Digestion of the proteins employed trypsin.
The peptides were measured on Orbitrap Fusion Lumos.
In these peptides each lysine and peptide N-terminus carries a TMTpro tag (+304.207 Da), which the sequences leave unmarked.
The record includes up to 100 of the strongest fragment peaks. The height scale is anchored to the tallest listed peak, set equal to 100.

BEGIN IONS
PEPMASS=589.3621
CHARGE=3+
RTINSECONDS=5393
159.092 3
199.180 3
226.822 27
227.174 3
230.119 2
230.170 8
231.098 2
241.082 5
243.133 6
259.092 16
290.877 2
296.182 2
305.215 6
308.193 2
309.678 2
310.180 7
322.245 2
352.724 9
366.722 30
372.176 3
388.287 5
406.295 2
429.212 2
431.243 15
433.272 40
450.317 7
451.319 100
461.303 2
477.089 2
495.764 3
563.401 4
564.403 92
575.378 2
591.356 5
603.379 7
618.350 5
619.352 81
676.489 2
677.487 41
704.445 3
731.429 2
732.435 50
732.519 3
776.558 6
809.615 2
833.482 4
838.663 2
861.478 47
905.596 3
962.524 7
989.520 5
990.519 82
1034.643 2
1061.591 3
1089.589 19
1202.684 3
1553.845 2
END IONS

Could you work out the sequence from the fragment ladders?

Taking the precursor at m/z 589.3621 with its charge of 3+, we get a neutral mass of 1765.064 Da.

y series, C-terminal end first, starting from the mass of water plus a proton (19.018):
y1 451.319: +432.301 = K(+304.21)
y2 564.403: +113.084 = L/I
y3 677.487: +113.084 = L/I
y4 776.558: +99.071 = V
y5 905.596: +129.038 = E
y6 1034.643: +129.047 = E
Gap between the last y ion and the whole peptide (MH+): 731.43 = an unread stretch

b series from the N-terminal end, starting value H+ (1.007):
b1 433.272: +432.265 = Q with the terminal +304.21
b2 619.352: +186.080 = W
b3 732.435: +113.083 = L/I
b4 861.478: +129.043 = E
b5 990.519: +129.041 = E
b6 1089.589: +99.070 = V
Whole peptide (MH+, less water) minus the last b ion: 658.47 = an unread stretch

The peptide assignment is QWLEEVLLK, for which the calculated mass is 1765.064 Da. The mass differences alone cannot distinguish L from I.

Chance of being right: 0.99
Matched peaks: 159.092: imm(W) | 199.180: internal LL-CO | 227.174: internal LL | 231.098: internal EE-CO | 241.082: internal EE-H2O | 243.133: internal LE | 259.092: internal EE | 305.215: cleaved tag | 372.176: internal LEE | 429.212: internal WLE | 433.272: b1 | 451.319: y1 | 564.403: y2 | 591.356: a2 | 619.352: b2 | 677.487: y3 | 704.445: a3 | 732.435: b3 | 776.558: y4 | 833.482: a4 | 861.478: b4 | 905.596: y5 | 962.524: a5 | 990.519: b5 | 1034.643: y6 | 1061.591: a6 | 1089.589: b6